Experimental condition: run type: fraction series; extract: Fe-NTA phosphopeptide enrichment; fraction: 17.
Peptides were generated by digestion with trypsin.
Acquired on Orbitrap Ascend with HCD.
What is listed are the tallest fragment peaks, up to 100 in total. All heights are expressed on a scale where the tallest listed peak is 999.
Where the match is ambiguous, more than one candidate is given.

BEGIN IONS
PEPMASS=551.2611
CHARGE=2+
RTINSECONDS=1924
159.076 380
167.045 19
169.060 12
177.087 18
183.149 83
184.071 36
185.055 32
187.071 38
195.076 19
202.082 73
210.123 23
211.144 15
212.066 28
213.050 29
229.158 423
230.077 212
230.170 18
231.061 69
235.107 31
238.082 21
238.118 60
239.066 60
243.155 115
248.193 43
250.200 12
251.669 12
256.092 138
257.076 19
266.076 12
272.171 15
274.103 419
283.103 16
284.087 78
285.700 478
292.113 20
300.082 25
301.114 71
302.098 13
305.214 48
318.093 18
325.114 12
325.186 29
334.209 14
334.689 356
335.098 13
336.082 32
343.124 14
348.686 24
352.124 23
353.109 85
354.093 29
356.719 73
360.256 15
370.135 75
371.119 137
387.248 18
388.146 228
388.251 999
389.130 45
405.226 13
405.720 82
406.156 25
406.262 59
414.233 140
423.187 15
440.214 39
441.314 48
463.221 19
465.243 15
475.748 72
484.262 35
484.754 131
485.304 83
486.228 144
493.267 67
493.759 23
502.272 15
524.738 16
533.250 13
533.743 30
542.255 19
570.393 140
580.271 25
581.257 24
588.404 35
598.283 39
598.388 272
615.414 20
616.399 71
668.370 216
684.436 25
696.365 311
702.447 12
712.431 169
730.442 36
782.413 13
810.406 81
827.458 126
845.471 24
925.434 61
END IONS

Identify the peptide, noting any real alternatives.
[TMTpro]-T[Phospho]PINDAS
Estimated probability: 99%

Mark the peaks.
177.087 y(2) | 292.113 y(3) | 406.156 y(4) | 486.228 b(1) | 696.365 b(3) | 810.406 b(4) | 925.434 b(5) | 159.076 y(2)-H2O | 274.103 y(3)-H2O | 388.146 y(4)-H2O | 389.130 y(4)-NH3 | 598.283 y(6)-H2O | 485.304 b(2)-H3PO4 | 598.388 b(3)-H3PO4 | 712.431 b(4)-H3PO4 | 827.458 b(5)-H3PO4 | 668.370 a(3) | 782.413 a(4) | 502.272 precursor-H3PO4++ | 542.255 precursor-H2O++ | 301.114 int NDA | 325.186 int PIN | 440.214 int PIND | 305.214 tag ion

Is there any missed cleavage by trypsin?
No site was missed.

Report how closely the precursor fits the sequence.
Calculation gives m/z 551.2611, hence an error of +0.1 ppm.